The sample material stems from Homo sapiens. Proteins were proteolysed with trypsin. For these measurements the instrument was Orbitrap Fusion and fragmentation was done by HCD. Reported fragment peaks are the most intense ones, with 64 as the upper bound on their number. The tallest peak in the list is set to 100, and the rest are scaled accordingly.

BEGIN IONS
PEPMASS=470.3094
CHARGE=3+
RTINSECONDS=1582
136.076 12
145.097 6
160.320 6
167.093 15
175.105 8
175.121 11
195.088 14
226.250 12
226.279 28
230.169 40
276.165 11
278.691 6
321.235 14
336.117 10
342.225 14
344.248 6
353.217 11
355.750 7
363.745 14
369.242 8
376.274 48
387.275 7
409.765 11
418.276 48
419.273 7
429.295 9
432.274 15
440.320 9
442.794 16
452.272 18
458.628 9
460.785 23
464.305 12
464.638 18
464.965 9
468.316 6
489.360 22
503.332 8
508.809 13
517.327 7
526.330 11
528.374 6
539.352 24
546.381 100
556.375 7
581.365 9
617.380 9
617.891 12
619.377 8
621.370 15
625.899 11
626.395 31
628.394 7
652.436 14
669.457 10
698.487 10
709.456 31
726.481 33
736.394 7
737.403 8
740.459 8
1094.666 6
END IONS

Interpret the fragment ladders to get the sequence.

The 3+ precursor at m/z 470.3094 corresponds to a neutral mass of 1407.906 Da.

The y ladder begins at 19.018 (water plus a proton) and is read from the C-terminus:
y1 376.274: +357.256 = K(+229.16)
y2 489.360: +113.086 = L/I
y3 546.381: +57.021 = G
y5 740.459: +194.078 = a gap that may be G + H (this step gives no order)
MH+ exceeds the last y ion by 668.45, corresponding to a gap of unknown composition

b series, N-terminal residue first, counted from a proton (1.007):
b 556.375: +555.368 = a gap of unknown composition
b 669.457: +113.082 = L/I
b 726.481: +57.024 = G

Given the precursor mass, the b ion at 726.481 and the y ion at 546.381 break bonds that are 137.06 apart: H

The steps fix <gap 555.368>LGHGLK(tmt), where a mass stands for residues that they leave open. L stands for leucine or isoleucine, which have the same mass.

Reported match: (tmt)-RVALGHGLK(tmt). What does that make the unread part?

555.368 = (tmt)-RVA (calculated 555.370)
Peptide mass: 1407.908 Da (calculated).

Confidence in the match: firm, 99%
Labelled peaks:
ion	m/z
int GH-CO	167.09
int GH	195.09
cleaved tag	230.17
b3++	278.69
y4++	342.23
b5++	363.75
y1	376.27
b6++	432.27
b7-NH3++	452.27
b7++	460.79
precursor-H2O+++	464.31
precursor-NH3+++	464.64
b2-NH3	468.32
y2	489.36
b8-NH3++	508.81
b8++	517.33
y3-H2O	528.37
b3-NH3	539.35
y3	546.38
b3	556.38
b4-NH3	652.44
b4	669.46
a5	698.49
b5-NH3	709.46
b5	726.48
y5	740.46